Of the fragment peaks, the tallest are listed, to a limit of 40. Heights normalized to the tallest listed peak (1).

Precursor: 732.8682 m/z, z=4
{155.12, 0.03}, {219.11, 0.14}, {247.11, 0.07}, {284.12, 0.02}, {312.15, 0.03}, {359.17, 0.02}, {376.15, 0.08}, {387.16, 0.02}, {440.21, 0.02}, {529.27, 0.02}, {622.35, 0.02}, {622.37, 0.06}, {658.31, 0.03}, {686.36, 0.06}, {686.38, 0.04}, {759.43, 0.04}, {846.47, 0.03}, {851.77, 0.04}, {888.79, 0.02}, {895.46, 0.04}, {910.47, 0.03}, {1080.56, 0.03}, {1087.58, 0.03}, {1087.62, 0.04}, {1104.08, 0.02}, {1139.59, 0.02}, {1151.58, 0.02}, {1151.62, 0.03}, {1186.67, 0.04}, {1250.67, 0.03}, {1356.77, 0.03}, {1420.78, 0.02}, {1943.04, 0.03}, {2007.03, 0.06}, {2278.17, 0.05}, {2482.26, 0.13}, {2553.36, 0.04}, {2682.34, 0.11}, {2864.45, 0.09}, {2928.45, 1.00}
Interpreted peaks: 686.36 y6, 910.47 y8 +SH, 1080.56 y10 +GL, 1151.58 y11 +A, 1250.67 y12 +V, 1420.78 y14 +AV, 2007.03 y19, 1104.08 y21^2+ +TV, 2278.17 y22 +A, 1139.59 y22^2+, 2482.26 y24 +GF, 2553.36 y25 +A, 851.77 y25^3+, 2682.34 y26 +E, 247.11 b2 +M(ox)V, 376.15 b3 +E, 622.37 y6-CH4SO, 759.43 y7-CH4SO, 1087.58 y11-CH4SO, 1186.67 y12-CH4SO, 1356.77 y14-CH4SO, 1943.04 y19-CH4SO, 312.15 b3-CH4SO, 440.21 b5-CH4SO, 658.31 b7-CH4SO, 219.11 a2, 2928.45 parent
Rank 1: M(ox)VEAGFATVEDVDKAVVAGLSHPM(ox)GPLR [90%]
Chemical formula: C127H206N34O41S2
Monoisotopic mass: 2927.4521 Da
Error: -2.9 ppm
Bond coverage: 12 of 27
Order not fixed by the main ion series: M1-V2, G5-F6, T8-V9, E10-K14, A15-V16, G19-L20, S21-H22, P23-R28

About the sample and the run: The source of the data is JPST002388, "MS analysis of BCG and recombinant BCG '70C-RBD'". For digestion, trypsin was used. The spectra were recorded on TripleTOF 5600.